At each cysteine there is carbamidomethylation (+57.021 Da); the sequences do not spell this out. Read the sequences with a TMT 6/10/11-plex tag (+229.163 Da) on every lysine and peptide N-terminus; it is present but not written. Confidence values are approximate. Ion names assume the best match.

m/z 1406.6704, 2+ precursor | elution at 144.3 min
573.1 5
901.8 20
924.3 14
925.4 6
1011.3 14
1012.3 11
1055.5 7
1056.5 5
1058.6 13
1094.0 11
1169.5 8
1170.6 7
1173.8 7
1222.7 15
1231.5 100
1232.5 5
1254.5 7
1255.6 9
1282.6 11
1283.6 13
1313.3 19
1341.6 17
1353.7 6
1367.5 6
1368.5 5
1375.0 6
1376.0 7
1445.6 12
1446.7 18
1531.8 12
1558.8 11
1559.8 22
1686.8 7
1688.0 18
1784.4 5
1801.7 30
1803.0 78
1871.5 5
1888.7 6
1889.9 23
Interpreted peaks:
mz,ion
1231.5,b18^2
1801.7,b12
924.3,b5-H2O or y8
1011.3,y9
1445.6,b9
1558.8,b10
1282.6,b8
1012.3,y9 iso1
1169.5,b7
1170.6,b7 iso1
1686.8,b11
1055.5,b6
1367.5,y12
1056.5,b6 iso1
1368.5,y12 iso1
Top hit: TYREYLNLYLQDSPEACDYGL (99%)
Modifications: only the fixed ones; Formula: C123[13C]4H187N28[15N]O41S; Calculated mass: 2811.3265 Da; Mass error: -0.1 ppm; Matched intensity: 41%; Bond coverage: 8 of 20; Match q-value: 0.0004; Protein: Glutathione S-transferase omega-1 (Gsto1, O09131); Location: 220-240; Measured neutral mass: 2811.326 Da

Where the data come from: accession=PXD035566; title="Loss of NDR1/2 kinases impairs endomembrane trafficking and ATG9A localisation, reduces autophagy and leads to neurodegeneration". Derived from Mus musculus. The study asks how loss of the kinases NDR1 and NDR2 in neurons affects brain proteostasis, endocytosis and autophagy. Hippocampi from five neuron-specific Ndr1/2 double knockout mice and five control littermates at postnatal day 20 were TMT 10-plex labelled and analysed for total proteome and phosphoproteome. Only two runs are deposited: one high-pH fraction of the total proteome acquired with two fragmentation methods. Sample conditions: strain: C57BL/6J background; material: hippocampus; time: postnatal day 20; extract: total proteome (phospho-enrichment flow-through), high-pH reversed-phase fraction; tmt mix: 5 control and 5 Ndr1/2 double knockout hippocampi; fraction: high-pH fraction 4. Protease used: trypsin. Note that the data were acquired on Orbitrap Eclipse with CID fragmentation. Low-resolution MS/MS; allow 0.5 m/z on fragment masses.